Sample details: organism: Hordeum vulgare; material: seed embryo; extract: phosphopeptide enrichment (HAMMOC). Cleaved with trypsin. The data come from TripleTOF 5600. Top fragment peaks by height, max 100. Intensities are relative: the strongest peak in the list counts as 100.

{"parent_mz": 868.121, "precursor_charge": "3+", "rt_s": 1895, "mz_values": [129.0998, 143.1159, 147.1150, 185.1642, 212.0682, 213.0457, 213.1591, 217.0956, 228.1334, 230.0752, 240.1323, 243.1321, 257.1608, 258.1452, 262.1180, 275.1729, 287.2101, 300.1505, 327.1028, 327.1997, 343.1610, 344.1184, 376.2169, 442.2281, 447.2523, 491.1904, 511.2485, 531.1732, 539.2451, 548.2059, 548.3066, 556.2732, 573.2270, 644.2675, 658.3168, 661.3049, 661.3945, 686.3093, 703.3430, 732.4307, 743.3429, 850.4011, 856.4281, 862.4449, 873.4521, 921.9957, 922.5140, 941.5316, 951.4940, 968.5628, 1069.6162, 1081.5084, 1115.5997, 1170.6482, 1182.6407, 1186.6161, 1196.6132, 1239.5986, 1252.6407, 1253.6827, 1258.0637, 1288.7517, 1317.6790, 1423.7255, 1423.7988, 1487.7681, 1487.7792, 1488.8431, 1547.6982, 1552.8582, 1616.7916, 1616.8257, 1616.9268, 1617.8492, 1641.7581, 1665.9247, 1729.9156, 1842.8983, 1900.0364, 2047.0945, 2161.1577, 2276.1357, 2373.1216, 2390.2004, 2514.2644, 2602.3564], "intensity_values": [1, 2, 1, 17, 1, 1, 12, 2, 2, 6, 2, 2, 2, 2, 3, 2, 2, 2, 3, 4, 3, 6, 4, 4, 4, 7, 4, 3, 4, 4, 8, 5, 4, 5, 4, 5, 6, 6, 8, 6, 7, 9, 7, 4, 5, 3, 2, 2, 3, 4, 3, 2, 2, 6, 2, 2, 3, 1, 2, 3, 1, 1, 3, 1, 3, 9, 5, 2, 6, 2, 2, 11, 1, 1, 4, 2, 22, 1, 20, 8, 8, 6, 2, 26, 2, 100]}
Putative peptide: VINDNFGIIEGLM[Oxidation]TTVHAITATQK [very strong]
Modifications: oxidation on M13; Elemental formula: C114H188N30O37S; Calculated monoisotopic mass: 2601.3472 Da; Matched intensity: 78%; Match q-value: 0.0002; Observed mass: 2601.341 Da
Matched peaks:
- precursor, 2602.3564
- y22, 2390.2004
- y16, 1729.9156
- y18, 1900.0364
- a2, 185.1642
- b2, 213.1591
- y15, 1616.8257
- y5, 548.3066
- b6, 703.3430
- y19, 2047.0945
- y20, 2161.1577
- b8-17, 856.4281
- int(NDNF), 491.1904
- b7-17, 743.3429
- b6-17, 686.3093
- y7, 732.4307
- int(ND), 230.0752
- y21, 2276.1357
- y6, 661.3945
- int(NDN), 344.1184
- y11, 1170.6482
- b8, 873.4521
- b5, 556.2732
- y14, 1487.7792
- y9, 968.5628
- b4, 442.2281
- y3, 376.2169
- precursor-17^3, 862.4449
- b5-17, 539.2451
- b3, 327.1997
- y4, 447.2523
- y10, 1069.6162
- y17^2, 921.9957
- y12, 1317.6790
- int(NF), 262.1180
- y12-64, 1253.6827
- y14-64, 1423.7988
- int(IND), 343.1610
- y2-17, 258.1452
- b15-18, 1616.7916
- int(IE), 243.1321
- int(IN), 228.1334
- y2, 275.1729
- y2-18, 257.1608
- y22-18^2, 1186.6161
- y16-64, 1665.9247
- y1, 147.1150